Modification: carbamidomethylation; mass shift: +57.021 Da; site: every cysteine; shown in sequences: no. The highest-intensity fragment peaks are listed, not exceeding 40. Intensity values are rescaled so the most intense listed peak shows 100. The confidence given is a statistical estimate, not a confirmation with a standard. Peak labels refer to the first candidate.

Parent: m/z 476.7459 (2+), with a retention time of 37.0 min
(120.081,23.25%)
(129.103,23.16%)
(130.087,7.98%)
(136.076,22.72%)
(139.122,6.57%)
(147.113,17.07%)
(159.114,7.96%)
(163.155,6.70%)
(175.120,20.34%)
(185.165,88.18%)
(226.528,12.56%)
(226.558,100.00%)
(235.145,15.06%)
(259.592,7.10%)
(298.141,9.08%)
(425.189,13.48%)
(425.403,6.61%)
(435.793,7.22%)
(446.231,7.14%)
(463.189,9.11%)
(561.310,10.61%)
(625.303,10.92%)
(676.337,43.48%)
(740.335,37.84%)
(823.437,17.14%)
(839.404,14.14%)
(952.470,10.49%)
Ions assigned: 147.113 = y1 +K | 425.189 = y3 +MM(+15.99) | 625.303 = y5 +SL | 740.335 = y6 +D | 839.404 = y7 +V | 129.103 = y1-H2O | 130.087 = y1-NH3 | 561.310 = y5-CH4SO | 676.337 = y6-CH4SO | 185.165 = a2
Putative peptide: LVDSLMM(+15.99)K, 0.55; alternatively LVDSLM(+15.99)MK, 0.40
The peaks do not settle the modification site.
Observed mass: 951.477 Da

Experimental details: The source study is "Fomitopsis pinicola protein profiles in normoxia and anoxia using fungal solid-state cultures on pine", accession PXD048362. The biological material was derived from Fomitopsis pinicola. Digestion protease: trypsin. Instrument used: Orbitrap Exploris 480.